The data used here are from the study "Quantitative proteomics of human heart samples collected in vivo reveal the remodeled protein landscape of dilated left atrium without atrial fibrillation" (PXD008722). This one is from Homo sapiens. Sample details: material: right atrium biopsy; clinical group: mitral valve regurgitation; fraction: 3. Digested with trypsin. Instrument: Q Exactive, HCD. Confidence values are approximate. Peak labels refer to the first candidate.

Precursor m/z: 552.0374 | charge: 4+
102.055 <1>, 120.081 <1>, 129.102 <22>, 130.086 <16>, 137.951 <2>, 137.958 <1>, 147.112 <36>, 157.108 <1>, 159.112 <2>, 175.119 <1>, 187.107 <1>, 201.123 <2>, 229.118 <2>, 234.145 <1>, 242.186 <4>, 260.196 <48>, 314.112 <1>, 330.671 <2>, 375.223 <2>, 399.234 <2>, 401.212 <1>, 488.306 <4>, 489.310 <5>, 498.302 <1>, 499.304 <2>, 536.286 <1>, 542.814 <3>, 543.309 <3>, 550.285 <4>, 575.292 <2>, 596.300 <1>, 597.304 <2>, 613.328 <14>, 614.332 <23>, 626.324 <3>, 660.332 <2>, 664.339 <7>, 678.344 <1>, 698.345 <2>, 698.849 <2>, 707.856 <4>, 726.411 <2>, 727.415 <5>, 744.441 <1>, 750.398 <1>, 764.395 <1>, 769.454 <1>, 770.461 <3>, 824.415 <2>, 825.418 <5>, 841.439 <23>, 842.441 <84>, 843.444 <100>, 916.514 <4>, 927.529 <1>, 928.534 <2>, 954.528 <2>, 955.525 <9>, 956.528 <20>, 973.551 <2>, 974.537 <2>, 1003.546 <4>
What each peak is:
102.055 Imm-E
120.081 Imm-F
129.102 y1-H2O
130.086 y1-NH3
147.112 y1
234.145 y2
330.671 y5-H2O²⁺
550.285 b10²⁺
575.292 b5
660.332 y5-H2O
664.339 b12²⁺
678.344 y5
698.849 b13-H2O²⁺
707.856 b13²⁺
764.395 b14²⁺
Candidate: FVRGDARPAEIDSLW(+15.99)EISK, probability 40%; or none of these, probability 60%
Observed mass: 2204.120 Da